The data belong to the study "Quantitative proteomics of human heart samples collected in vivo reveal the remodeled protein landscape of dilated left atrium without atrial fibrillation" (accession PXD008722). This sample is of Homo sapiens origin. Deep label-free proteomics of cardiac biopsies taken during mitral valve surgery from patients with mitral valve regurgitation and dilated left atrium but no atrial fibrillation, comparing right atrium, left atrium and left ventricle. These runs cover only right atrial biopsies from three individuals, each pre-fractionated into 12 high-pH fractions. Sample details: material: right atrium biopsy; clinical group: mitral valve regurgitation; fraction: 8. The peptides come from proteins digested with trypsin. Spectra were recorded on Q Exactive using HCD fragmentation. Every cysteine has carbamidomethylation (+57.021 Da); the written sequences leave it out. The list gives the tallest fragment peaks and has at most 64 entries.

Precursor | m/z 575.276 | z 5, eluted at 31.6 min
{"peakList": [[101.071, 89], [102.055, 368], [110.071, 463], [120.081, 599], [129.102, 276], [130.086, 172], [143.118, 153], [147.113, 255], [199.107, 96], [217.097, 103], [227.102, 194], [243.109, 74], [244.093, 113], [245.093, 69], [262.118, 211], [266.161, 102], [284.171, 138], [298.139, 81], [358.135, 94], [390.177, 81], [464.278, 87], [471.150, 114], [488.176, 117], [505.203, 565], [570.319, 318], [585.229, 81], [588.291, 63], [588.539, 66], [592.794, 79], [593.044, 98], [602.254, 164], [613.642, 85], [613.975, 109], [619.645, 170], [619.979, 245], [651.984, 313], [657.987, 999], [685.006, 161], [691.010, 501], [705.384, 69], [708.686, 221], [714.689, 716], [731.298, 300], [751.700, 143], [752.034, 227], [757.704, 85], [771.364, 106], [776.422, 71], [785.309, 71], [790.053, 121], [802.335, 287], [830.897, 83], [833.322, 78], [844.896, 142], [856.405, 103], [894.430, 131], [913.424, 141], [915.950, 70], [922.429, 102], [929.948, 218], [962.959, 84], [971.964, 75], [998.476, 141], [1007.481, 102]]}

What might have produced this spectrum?
FNQDPEAVDEDRSTEPDRLQVFHK
Certainty: secure

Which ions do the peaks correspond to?
101.071 (immonium Q), 102.055 (immonium E), 110.071 (immonium H), 120.081 (immonium F), 129.102 (y1-H2O), 130.086 (y1-NH3), 147.113 (y1), 199.107 (internal PE-CO), 227.102 (internal PE), 243.109 (internal NQ), 244.093 (internal QD), 245.093 (b2-NH3), 262.118 (b2), 266.161 (y2-H2O), 284.171 (y2), 298.139 (internal PEA), 358.135 (internal NQD), 390.177 (b3), 464.278 (y7^2), 488.176 (b4-NH3), 505.203 (b4), 570.319 (y9^2), 585.229 (b5-NH3), 602.254 (b5), 619.645 (y15^3), 619.979 (y15^3 13C), 657.987 (y16^3), 691.010 (y17^3), 714.689 (y18^3), 731.298 (b6), 757.704 (y19^3), 785.309 (b7-NH3), 790.053 (y20^3), 802.335 (b7)

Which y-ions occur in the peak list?
y1, y2, y7, y9, y15, y16, y17, y18, y19 and y20.

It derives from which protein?
Arginyl-tRNA--protein transferase 1 (ATE1, O95260), residues 453 to 476.